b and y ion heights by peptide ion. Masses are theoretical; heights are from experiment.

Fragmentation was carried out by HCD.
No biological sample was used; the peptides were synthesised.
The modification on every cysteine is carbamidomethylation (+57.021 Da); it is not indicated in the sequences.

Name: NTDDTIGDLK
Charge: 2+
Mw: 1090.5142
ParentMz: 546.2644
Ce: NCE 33
mz: [147.113, 216.098, 260.197, 331.125, 432.245, 446.152, 545.329, 646.377, 761.404, 876.431, 977.479]
height: [50, 36, 90, 5, 83, 3, 42, 49, 61, 100, 27]
label: ["y1", "b2", "y2", "b3", "y4", "b4", "y5", "y6", "y7", "y8", "y9"]

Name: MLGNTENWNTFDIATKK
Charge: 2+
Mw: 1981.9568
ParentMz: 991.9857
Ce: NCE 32
mz: [147.113, 245.132, 275.208, 302.153, 376.255, 416.196, 447.293, 517.244, 560.377, 646.286, 669.346, 675.404, 733.867, 760.329, 784.391, 822.472, 841.413, 869.923, 923.520, 926.465, 946.409, 1037.563, 1223.642, 1337.685, 1423.595, 1466.727, 1567.775, 1681.818, 1738.839]
height: [28, 69, 43, 30, 56, 19, 79, 12, 82, 11, 7, 43, 7, 11, 19, 36, 12, 21, 52, 17, 10, 100, 71, 66, 5, 41, 28, 6, 23]
label: ["y1", "b2", "y2", "b3", "y3", "b4", "y4", "b5", "y5", "b6", "y11++", "y6", "y12++", "b7", "y13++", "y7", "y14++", "y15++", "y8", "y16++", "b8", "y9", "y10", "y11", "b12", "y12", "y13", "y14", "y15"]

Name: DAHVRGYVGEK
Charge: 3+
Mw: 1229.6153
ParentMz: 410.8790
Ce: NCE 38
mz: [147.113, 187.071, 276.155, 290.154, 318.664, 324.130, 333.177, 400.196, 449.730, 454.253, 522.783, 799.385, 898.453]
height: [100, 34, 12, 11, 11, 36, 40, 33, 33, 45, 25, 30, 17]
label: ["y1", "b2", "y2", "b5++", "b6++", "b3", "y3", "b7++", "b8++", "y8++", "y9++", "b7", "b8"]

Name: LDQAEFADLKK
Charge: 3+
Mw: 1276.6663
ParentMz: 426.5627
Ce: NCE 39
mz: [147.113, 194.650, 229.118, 275.208, 357.177, 388.292, 503.319, 574.356, 721.424, 850.467, 921.504]
height: [88, 10, 39, 100, 30, 77, 51, 60, 47, 13, 22]
label: ["y1", "y3++", "b2", "y2", "b3", "y3", "y4", "y5", "y6", "y7", "y8"]

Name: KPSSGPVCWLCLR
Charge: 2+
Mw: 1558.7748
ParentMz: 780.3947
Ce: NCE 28
mz: [175.119, 226.155, 288.203, 313.187, 400.219, 448.234, 457.241, 552.278, 561.318, 580.789, 624.305, 653.362, 667.821, 716.347, 747.397, 813.392, 907.428, 999.472, 1006.496, 1103.549, 1112.556, 1160.570, 1247.602, 1272.586, 1334.634, 1385.670, 1431.687]
height: [10, 31, 5, 7, 6, 9, 10, 6, 7, 5, 3, 6, 4, 100, 12, 4, 18, 3, 3, 22, 6, 23, 23, 2, 43, 5, 36]
label: ["y1", "b2", "y2", "b3", "b4", "y3", "b5", "y8++", "y4", "y9++", "y10++", "b7", "y11++", "y12++", "y5", "b8", "y6", "b9", "y7", "y8", "b10", "y9", "y10", "b11", "y11", "b12", "y12"]

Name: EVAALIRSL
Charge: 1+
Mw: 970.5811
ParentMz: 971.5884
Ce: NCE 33
mz: [229.118, 300.155, 371.193, 375.235, 484.277, 597.361, 743.477, 753.462, 840.494, 842.546]
height: [13, 40, 100, 19, 70, 15, 10, 57, 32, 55]
label: ["b2", "b3", "b4", "y3", "b5", "b6", "y7", "b7", "b8", "y8"]

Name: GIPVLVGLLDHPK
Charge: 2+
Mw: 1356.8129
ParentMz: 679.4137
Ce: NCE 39
mz: [147.113, 171.113, 244.166, 268.166, 367.234, 381.224, 496.251, 594.361, 609.336, 722.420, 779.441, 878.509, 991.594, 1090.662, 1187.715]
height: [4, 5, 42, 28, 24, 32, 12, 5, 18, 13, 100, 79, 93, 18, 20]
label: ["y1", "b2", "y2", "b3", "b4", "y3", "y4", "y11++", "y5", "y6", "y7", "y8", "y9", "y10", "y11"]

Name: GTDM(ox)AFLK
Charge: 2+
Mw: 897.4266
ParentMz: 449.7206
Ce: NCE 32
mz: [147.113, 159.076, 260.197, 274.103, 313.173, 370.686, 407.265, 421.139, 421.210, 478.302, 492.176, 625.338, 639.244, 740.365]
height: [100, 51, 62, 10, 1, 7, 43, 3, 7, 61, 3, 45, 2, 85]
label: ["y1", "b2", "y2", "b3", "y5++", "y6++", "y3", "b4", "y7++", "y4", "b5", "y5", "b6", "y6"]